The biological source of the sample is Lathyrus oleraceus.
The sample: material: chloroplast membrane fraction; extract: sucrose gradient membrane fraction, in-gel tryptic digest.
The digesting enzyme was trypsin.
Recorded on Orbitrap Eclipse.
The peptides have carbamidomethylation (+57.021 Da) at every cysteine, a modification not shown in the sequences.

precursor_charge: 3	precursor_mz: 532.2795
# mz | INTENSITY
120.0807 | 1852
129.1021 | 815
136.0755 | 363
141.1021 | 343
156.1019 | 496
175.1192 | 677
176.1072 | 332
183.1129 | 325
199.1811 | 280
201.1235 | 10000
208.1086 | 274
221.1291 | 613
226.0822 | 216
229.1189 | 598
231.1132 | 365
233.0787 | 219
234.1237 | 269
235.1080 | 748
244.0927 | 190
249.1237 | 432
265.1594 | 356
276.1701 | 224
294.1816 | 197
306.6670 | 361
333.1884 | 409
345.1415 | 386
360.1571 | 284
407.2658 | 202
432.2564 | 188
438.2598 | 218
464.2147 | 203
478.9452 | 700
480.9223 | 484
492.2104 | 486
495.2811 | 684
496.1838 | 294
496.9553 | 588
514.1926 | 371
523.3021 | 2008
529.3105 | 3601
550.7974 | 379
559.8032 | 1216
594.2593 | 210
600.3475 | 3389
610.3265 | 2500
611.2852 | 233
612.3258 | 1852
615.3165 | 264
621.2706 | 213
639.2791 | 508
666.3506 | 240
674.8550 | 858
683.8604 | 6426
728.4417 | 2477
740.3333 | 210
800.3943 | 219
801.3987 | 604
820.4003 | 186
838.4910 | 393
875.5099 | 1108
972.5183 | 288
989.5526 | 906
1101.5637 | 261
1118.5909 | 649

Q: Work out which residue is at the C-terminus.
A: Arginine, written R.

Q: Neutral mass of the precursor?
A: 1593.817 Da, from (m/z − 1.00728) × 3.

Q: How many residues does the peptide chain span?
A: The peptide is 14 residues long.

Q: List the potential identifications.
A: DIFTENFKAPVSAR
Estimated probability: 0.99

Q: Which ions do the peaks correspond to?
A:
- a(2), 201.12
- y(12)++, 683.86
- y(5), 529.31
- y(6), 600.35
- y(11)++, 610.33
- y(7), 728.44
- imm. F, 120.08
- y(10)++, 559.80
- y(8), 875.51
- y(9), 989.55
- y(12)-H2O++, 674.86
- y(9)++, 495.28
- y(1), 175.12
- y(10), 1118.59
- internal-FT-CO, 221.13
- b(2), 229.12
- internal-FTEN, 492.21
- internal-FT, 249.12
- y(3), 333.19
- internal-TEN, 345.14
- y(10)-H2O++, 550.80
- internal-FT-H2O, 231.11
- y(5)++, 265.16
- y(10)-NH3, 1101.56
- internal-FK, 276.17
- y(8)++, 438.26
- internal-EN-H2O, 226.08
- internal-EN, 244.09
- y(4), 432.26